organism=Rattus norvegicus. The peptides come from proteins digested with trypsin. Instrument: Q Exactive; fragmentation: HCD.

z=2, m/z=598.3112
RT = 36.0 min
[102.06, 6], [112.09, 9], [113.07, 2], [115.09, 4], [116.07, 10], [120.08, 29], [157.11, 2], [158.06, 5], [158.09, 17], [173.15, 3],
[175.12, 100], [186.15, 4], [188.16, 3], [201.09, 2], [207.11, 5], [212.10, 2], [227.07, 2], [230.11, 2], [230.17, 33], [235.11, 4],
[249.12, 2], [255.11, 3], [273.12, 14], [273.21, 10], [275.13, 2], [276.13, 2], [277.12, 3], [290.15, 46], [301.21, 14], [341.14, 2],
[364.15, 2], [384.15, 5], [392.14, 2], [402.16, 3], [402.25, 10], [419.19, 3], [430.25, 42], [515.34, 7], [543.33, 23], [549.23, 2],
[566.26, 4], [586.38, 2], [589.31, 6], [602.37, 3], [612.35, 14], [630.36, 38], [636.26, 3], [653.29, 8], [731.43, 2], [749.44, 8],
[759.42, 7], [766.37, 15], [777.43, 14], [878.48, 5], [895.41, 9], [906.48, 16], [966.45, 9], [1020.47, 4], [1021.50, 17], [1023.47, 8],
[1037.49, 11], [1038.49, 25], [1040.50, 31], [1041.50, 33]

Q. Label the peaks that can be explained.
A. 175.12 y1+ +R | 290.15 y2+ +D | 419.19 y3+ +E | 566.26 y4+ +F | 653.29 y5+ +S | 766.37 y6+ +I | 895.41 y7+ +E | 301.21 b1+ +[TMT6plex]-A | 430.25 b2+ +E | 543.33 b3+ +I | 630.36 b4+ +S | 777.43 b5+ +F | 906.48 b6+ +E | 1021.50 b7+ +D | 157.11 y1-H2O+ | 158.09 y1-NH3+ | 273.12 y2-NH3+ | 402.16 y3-NH3+ | 549.23 y4-NH3+ | 636.26 y5-NH3+ | 612.35 b4-H2O+ | 759.42 b5-H2O+ | 273.21 a1+ | 402.25 a2+ | 515.34 a3+ | 602.37 a4+ | 749.44 a5+ | 878.48 a6+ | 589.31 parent-H2O++ | 207.11 int SF-CO | 235.11 int SF | 249.12 int FE-CO | 277.12 int FE | 364.15 int SFE | 392.14 int FED | 102.06 imm E | 112.09 imm R-NH3 | 120.08 imm F | 230.17 tag ion

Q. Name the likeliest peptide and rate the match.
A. [TMT6plex]-AEISFEDR
Reliability: 0.99
Competing matches: none found